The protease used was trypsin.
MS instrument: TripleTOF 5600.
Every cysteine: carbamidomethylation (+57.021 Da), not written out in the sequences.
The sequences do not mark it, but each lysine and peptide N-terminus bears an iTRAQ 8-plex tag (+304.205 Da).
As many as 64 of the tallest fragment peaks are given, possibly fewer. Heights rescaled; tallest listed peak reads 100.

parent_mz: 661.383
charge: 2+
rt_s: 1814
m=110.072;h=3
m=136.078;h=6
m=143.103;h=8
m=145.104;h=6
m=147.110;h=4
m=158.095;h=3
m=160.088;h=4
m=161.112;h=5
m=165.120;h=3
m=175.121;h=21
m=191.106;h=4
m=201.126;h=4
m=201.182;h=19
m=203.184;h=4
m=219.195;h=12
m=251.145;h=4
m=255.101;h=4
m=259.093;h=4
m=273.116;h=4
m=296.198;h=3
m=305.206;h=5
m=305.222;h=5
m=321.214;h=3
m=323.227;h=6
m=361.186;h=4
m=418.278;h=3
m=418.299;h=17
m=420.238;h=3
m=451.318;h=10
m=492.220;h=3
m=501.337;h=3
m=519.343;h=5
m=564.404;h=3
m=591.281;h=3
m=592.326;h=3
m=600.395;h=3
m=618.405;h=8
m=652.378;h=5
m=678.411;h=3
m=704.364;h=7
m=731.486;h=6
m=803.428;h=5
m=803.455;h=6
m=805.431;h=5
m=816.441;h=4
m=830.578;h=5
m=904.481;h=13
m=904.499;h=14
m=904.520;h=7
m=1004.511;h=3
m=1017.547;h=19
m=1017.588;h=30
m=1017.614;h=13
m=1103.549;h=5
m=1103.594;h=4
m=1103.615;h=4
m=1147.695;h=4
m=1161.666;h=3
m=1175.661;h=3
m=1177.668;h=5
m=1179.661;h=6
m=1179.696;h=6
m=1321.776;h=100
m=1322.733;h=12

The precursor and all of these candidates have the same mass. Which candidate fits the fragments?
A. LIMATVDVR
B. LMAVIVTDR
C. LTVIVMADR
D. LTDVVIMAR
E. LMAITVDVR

Candidate C, LTVIVMADR.

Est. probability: 99%
Assignments: 158.095 is y1-NH3 | 175.121 is y1 | 273.116 is y2-NH3 | 361.186 is y3 | 418.299 is b1 | 492.220 is y4 | 501.337 is b2-H2O | 519.343 is b2 | 591.281 is y5 | 600.395 is b3-H2O | 618.405 is b3 | 652.378 is prec-H2O²⁺ | 704.364 is y6 | 731.486 is b4 | 803.455 is y7 | 830.578 is b5 | 904.499 is y8 | 1321.776 is prec